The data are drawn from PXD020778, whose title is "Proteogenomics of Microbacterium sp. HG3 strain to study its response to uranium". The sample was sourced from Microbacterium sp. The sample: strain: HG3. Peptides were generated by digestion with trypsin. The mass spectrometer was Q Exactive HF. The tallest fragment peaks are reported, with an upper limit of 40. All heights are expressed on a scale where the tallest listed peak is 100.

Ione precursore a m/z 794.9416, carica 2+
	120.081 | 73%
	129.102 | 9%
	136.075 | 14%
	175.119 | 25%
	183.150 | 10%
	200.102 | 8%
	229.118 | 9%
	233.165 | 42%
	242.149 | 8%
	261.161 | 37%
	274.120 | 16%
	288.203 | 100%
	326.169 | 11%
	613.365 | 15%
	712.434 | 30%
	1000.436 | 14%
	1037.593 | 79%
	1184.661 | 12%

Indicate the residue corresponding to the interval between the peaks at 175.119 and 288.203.
With a residue mass of 113.084, leucine or isoleucine (L/I) matches the gap of 113.084.

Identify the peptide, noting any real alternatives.
LFGSFPIDVPLDLR
Confidence: 99%

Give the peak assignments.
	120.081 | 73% Imm-F
	129.102 | 9% n/a
	136.075 | 14% n/a
	175.119 | 25% y1+
	183.150 | 10% n/a
	200.102 | 8% n/a
	229.118 | 9% ID internal
	233.165 | 42% a2+
	242.149 | 8% n/a
	261.161 | 37% b2+
	274.120 | 16% n/a
	288.203 | 100% y2+
	326.169 | 11% PID internal
	613.365 | 15% y5+
	712.434 | 30% y6+
	1000.436 | 14% n/a
	1037.593 | 79% y9+
	1184.661 | 12% y10+

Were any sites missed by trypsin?
Zero missed sites.

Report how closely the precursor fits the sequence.
The calculated value is m/z 794.9403, and the resulting error is +1.6 ppm.